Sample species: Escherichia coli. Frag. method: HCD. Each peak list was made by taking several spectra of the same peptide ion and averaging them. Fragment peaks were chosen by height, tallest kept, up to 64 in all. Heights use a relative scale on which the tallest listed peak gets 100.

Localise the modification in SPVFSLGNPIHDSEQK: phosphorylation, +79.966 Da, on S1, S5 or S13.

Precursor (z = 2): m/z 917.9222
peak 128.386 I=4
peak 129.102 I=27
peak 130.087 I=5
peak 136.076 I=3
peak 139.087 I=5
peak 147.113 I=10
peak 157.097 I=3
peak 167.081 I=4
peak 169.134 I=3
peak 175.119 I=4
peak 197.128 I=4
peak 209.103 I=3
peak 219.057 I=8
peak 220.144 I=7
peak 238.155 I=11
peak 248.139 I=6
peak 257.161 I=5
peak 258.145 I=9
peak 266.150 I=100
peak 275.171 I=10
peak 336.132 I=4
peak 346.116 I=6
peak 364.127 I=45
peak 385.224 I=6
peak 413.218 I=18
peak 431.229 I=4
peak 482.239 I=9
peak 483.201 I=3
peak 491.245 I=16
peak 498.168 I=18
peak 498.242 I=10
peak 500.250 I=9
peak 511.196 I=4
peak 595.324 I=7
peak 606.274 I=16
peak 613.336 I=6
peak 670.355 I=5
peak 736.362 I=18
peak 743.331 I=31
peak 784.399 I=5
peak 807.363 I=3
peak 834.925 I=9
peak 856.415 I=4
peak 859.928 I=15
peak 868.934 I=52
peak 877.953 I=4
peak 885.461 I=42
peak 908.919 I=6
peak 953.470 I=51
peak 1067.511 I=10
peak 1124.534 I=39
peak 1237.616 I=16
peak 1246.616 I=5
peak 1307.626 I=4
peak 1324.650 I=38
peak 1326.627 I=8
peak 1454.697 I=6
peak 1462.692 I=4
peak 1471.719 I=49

b3 at 364.127, y12 at 1324.650 and y13 at 1471.719: consistent with S1, not with S5. A fit to b3 at 364.127, y8 at 953.470 and y13 at 1471.719 is obtained with S1 and not with S13. The modified residue is S1: S(+79.97)PVFSLGNPIHDSEQK.

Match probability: 99%
Identified fragments: y1 147.113 | y2 275.171 | y4 491.245 | y5 606.274 | y6 743.331 | y7 856.415 | y8 953.470 | y9 1067.511 | y10 1124.534 | y11 1237.616 | y12 1324.650 | y13 1471.719 | y13++ 736.362 | b3 364.127 | b4 511.196 | y1-H2O 129.102 | y1-NH3 130.087 | y2-H2O 257.161 | y2-NH3 258.145 | y12-NH3 1307.626 | y13-NH3 1454.697 | b2-H3PO4 167.081 | b3-H3PO4 266.150 | b3-H2O 346.116 | b4-H3PO4 413.218 | b5-H3PO4 500.250 | b6-H3PO4 613.336 | b7-H3PO4 670.355 | b8-H3PO4 784.399 | b12-H3PO4 1246.616 | b14-H3PO4 1462.692 | a3 336.132 | a4 483.201 | p-H3PO4++ 868.934 | p-H2O++ 908.919 | internal PV-CO 169.134 | internal PV 197.128 | internal PVFS 431.229